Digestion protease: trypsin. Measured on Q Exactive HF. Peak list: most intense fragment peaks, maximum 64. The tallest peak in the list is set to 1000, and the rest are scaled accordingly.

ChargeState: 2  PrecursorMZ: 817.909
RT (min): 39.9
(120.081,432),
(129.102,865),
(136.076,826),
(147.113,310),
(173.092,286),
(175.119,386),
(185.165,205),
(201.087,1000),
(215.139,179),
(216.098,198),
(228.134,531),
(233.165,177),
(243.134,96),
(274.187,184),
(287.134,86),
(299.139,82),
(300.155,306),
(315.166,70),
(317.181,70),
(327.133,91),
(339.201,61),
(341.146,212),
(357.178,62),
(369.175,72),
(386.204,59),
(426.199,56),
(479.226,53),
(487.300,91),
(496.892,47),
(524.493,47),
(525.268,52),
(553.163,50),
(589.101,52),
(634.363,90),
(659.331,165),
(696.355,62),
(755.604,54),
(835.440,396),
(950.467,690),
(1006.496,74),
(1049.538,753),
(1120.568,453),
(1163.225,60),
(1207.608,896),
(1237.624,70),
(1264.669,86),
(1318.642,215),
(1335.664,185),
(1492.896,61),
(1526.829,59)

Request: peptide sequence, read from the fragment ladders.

The precursor, m/z 817.909 with charge state 2+, has neutral mass 1633.803 Da.

y series | from C-terminus | start H2O + H+ (19.018):
y1 175.119: +156.101 = R
y2 274.187: +99.068 = V
y4 487.300: +213.113 = a gap consistent with G + R, or N + V
y5 634.363: +147.063 = F
y7 835.440: +201.077 = a gap consistent with N + S
y8 950.467: +115.027 = D
y9 1049.538: +99.071 = V
y10 1120.568: +71.030 = A
y11 1207.608: +87.040 = S
y12 1335.664: +128.056 = Q
Last y ion to whole peptide (MH+): 299.15 = a gap consistent with L/I + W

Stepping through the b ions from the N-terminus, beginning from a proton (1.007):
b2 201.087: +200.080 = a gap consistent with A + E
b3 300.155: +99.068 = V

Putting the steps together: [200.080 Da]VQSAVD[201.077 Da]F[213.113 Da]VR. This is not a full sequence.

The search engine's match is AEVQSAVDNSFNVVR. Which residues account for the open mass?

200.080 Da is AE, whose residues add up to 200.080.
201.077 Da is NS, whose residues add up to 201.075.
213.113 Da is NV, whose residues add up to 213.111.
The peptide's calculated mass is 1633.806 Da.

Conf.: firm, 99%
Marked peaks: immonium F (120.081); a2 (173.092); y1 (175.119); b2 (201.087); internal QS (216.098); internal VQ (228.134); y2 (274.187); internal QSA (287.134); b3 (300.155); internal VQS (315.166); internal EVQ (357.178); internal VQSA (386.204); y4 (487.300); y9(2+) (525.268); y5 (634.363); y12-H2O(2+) (659.331); y7 (835.440); y8 (950.467); y9 (1049.538); y10 (1120.568); y11 (1207.608); y12-NH3 (1318.642); y12 (1335.664)